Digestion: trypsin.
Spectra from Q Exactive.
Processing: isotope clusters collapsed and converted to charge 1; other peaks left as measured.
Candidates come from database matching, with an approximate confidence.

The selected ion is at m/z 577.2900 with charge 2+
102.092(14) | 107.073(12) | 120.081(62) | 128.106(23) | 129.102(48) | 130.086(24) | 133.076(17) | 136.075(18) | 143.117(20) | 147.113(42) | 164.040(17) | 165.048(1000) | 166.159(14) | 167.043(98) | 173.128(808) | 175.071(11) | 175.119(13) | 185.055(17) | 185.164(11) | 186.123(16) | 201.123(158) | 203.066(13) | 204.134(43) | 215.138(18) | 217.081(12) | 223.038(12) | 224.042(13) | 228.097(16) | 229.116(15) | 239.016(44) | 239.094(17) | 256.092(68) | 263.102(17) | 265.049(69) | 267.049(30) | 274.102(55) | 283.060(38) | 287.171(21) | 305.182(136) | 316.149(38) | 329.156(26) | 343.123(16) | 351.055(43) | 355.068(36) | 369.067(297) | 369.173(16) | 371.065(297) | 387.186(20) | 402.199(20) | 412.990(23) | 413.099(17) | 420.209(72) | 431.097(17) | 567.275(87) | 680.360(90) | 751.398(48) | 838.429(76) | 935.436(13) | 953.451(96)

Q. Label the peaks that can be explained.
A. [(147.113, "y1"), (204.134, "y2"), (305.182, "y3"), (420.209, "y4"), (567.275, "y5"), (838.429, "y8"), (953.451, "y9"), (201.123, "b2"), (316.149, "b3"), (129.102, "y1-H2O"), (130.086, "y1-NH3"), (186.123, "y2-H2O"), (287.171, "y3-H2O"), (402.199, "y4-H2O"), (173.128, "a2"), (256.092, "int. DTG-H2O"), (274.102, "int. DTG"), (387.186, "int. DTAV"), (120.081, "imm F")]

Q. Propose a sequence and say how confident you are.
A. SLDTAVFDTGK
Match probability: 98%